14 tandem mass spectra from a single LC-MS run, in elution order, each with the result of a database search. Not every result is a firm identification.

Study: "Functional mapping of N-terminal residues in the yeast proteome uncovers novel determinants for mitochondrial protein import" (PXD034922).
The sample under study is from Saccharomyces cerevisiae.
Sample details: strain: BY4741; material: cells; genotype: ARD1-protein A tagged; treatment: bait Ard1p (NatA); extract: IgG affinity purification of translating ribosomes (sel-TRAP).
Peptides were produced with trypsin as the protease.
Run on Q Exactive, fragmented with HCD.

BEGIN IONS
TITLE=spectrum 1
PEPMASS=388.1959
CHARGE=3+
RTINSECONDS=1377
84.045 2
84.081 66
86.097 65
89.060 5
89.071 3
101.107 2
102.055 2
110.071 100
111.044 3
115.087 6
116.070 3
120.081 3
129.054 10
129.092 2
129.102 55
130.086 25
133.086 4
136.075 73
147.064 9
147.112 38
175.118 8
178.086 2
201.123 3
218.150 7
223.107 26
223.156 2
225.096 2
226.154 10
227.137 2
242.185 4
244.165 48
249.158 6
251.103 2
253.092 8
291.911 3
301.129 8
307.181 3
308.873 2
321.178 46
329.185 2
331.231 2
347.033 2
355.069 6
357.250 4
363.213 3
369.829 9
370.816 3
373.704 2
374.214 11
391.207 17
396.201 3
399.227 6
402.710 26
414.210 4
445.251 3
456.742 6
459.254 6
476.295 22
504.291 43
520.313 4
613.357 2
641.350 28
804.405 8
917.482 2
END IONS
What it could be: {"SYDHESLLAK": "65%"}
Assigned peaks:
110.071: imm. H
136.075: imm. Y
84.081: imm. K-NH3
86.097: imm. L/I
129.102: y1-H2O
147.112: y1
223.107: a2
130.086: y1-NH3
218.150: y2
456.742: y8++
399.227: y7++
201.123: y2-NH3
84.045: imm. E-H2O
101.107: imm. K
331.231: y3
102.055: imm. E
251.103: b2

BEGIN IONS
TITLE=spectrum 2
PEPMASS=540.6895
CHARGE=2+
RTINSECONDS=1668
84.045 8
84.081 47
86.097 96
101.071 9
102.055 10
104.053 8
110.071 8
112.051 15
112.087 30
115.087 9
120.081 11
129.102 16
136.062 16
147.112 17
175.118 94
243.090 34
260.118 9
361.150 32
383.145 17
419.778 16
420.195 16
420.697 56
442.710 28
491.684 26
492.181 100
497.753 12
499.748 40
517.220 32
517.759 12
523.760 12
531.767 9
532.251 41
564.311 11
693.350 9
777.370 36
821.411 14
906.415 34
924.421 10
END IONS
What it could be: none found

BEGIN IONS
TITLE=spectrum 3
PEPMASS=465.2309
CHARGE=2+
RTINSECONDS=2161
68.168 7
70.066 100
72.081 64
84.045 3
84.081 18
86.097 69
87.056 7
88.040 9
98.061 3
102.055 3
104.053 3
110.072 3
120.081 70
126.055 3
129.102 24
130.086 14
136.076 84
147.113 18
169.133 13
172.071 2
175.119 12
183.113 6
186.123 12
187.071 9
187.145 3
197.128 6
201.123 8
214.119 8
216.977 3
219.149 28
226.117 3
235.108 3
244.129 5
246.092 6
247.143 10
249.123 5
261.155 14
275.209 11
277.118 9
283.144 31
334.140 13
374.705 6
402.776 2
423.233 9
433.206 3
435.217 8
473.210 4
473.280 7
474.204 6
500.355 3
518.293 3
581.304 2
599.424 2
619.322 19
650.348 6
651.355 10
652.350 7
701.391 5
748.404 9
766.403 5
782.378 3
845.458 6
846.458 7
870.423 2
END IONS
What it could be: {"YFGGMINK": "70%"}
Assigned peaks:
136.076: imm. Y
120.081: imm. F
86.097: imm. L/I
283.144: a2
129.102: y1-H2O
619.322: y6
147.113: y1
84.081: imm. K-NH3
261.155: y2
130.086: y1-NH3
87.056: imm. N
246.092: int. GGM
766.403: y7
244.129: y2-NH3
104.053: imm. M

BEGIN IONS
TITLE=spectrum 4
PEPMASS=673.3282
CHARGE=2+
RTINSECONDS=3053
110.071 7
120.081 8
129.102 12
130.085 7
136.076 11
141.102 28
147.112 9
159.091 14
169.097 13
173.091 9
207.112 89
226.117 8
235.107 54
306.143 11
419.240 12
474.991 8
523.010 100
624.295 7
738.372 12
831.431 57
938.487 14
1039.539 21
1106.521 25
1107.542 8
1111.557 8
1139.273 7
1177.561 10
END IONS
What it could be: {"APAGSMPSIDFPR": "70%"}
Assigned peaks:
831.431: y7
141.102: a2
1106.521: y10
169.097: b2
419.240: y3
1177.561: y11
120.081: imm. F
226.117: int. PAG

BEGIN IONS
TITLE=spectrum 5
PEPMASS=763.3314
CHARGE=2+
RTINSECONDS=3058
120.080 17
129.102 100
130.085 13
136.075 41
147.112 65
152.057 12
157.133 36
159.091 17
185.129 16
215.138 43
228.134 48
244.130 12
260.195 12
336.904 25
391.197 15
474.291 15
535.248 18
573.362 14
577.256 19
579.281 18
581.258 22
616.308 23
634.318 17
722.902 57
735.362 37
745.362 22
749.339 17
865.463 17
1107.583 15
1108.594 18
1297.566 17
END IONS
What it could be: not identified

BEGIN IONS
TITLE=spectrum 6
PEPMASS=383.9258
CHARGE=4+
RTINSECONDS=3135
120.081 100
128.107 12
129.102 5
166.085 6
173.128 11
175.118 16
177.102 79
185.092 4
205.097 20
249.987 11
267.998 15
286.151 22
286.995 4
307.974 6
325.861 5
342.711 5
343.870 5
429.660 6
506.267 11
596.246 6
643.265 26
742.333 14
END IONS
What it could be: not identified

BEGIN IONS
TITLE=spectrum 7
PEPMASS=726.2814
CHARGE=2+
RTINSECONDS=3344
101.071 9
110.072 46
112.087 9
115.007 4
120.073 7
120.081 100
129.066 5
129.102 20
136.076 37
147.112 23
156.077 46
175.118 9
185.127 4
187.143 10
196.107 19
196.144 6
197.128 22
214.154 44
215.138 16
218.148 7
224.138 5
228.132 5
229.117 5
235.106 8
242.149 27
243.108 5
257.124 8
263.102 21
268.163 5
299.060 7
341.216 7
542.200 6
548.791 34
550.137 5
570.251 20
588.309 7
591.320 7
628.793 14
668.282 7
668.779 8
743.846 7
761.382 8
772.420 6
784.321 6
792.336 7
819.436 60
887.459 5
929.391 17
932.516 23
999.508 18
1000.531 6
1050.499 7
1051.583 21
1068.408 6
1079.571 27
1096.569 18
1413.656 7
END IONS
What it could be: unidentified

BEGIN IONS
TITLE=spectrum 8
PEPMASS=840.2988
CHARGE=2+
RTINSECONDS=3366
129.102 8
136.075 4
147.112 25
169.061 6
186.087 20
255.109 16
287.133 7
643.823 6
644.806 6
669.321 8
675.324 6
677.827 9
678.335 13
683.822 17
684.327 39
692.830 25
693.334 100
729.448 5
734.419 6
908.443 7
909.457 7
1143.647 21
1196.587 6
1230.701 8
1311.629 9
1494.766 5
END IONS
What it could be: not identified

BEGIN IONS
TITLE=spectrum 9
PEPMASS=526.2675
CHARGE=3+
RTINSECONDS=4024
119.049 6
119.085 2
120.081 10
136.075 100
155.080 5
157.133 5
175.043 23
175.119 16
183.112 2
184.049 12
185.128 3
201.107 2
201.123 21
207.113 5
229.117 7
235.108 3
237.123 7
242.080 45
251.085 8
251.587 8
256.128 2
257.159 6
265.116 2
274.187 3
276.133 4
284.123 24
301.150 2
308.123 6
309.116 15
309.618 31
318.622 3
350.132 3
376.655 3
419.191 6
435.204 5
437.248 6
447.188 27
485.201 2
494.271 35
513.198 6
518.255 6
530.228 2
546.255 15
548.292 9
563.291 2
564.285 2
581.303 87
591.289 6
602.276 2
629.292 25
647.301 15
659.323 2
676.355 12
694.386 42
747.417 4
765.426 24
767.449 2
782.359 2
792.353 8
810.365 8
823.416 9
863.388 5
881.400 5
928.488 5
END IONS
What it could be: not identified

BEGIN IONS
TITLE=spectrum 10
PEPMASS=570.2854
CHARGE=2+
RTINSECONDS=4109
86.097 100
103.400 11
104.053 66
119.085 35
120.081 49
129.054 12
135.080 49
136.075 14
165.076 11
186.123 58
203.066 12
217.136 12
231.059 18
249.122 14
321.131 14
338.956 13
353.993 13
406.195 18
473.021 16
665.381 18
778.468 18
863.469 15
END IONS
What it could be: {"DDMIYEILK": "70%"}
Assigned peaks:
86.097: imm. L/I
104.053: imm. M
778.468: y6
406.195: int. IYE
665.381: y5
231.059: b2
136.075: imm. Y
203.066: a2

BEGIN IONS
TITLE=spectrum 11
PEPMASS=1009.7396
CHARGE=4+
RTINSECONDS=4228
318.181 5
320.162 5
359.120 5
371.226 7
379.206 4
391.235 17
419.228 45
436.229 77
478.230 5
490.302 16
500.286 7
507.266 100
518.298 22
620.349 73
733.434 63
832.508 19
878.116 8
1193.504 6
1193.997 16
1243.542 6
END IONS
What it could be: none found

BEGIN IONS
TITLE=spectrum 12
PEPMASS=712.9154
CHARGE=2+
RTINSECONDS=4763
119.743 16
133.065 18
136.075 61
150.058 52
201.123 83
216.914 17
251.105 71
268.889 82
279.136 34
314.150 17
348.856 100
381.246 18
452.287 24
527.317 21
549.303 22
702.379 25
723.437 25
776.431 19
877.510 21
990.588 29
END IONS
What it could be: no confident match

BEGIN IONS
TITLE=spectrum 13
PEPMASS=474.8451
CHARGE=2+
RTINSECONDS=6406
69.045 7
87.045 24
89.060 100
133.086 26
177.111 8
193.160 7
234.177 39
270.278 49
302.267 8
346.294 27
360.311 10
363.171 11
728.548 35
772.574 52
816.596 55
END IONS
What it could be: unknown

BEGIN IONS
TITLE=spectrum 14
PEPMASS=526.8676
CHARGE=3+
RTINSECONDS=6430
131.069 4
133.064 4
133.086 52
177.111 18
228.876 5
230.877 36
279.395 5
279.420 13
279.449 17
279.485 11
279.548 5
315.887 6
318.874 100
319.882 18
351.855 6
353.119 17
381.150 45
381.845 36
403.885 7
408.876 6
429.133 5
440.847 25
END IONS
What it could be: unknown